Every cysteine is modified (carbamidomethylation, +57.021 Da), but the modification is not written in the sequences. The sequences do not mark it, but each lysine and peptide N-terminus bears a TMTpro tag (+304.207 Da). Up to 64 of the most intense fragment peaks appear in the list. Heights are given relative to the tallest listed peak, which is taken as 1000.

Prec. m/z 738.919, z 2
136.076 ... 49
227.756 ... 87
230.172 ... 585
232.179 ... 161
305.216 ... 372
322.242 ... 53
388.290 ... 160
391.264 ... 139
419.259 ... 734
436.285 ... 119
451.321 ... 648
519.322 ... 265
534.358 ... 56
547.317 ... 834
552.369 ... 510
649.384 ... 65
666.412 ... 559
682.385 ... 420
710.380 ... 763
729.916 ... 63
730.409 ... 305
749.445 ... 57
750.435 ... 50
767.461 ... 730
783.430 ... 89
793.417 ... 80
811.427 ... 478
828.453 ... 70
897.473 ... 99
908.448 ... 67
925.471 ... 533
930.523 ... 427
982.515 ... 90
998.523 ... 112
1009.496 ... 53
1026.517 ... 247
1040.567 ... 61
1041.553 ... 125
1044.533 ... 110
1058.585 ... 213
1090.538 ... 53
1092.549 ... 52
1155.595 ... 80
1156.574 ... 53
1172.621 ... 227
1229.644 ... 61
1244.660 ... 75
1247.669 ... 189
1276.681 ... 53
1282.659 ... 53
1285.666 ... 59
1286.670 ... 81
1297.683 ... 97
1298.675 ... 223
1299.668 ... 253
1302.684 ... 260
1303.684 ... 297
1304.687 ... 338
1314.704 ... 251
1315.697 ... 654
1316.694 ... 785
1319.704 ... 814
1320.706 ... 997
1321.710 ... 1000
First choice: NQYTNTK
Chance of being right: 0.99
Chemical formula: C52[13C]14H107N13[15N]4O20
Backbone bonds with an ion: 6 of 6
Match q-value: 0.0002
Protein: RNA-binding protein 27 (RBM27, Q9P2N5)
Residues: 595-601
Precursor neutral mass: 1475.823 Da
Order taken from the database: none
Fragment ions: y1 (451.321) | y2 (552.369) | y3 (666.412) | y4 (767.461) | y5 (930.523) | y6 (1058.585) | b1 (419.259) | b2 (547.317) | b3 (710.380) | b4 (811.427) | b5 (925.471) | b6 (1026.517) | y2-H2O (534.358) | y3-NH3 (649.384) | y4-H2O (749.445) | y4-NH3 (750.435) | y6-H2O (1040.567) | y6-NH3 (1041.553) | b4-H2O (793.417) | b5-NH3 (908.448) | b6-NH3 (1009.496) | a1 (391.264) | a2 (519.322) | a3 (682.385) | a4 (783.430) | a5 (897.473) | a6 (998.523) | precursor-H2O++ (729.916) | precursor-NH3++ (730.409) | immonium Y (136.076) | whole tag (305.216)

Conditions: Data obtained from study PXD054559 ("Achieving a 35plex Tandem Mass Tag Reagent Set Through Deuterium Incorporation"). This one is from Homo sapiens. The sample: material: cells. Proteolytic enzyme: trypsin. Method used for fragmentation: HCD.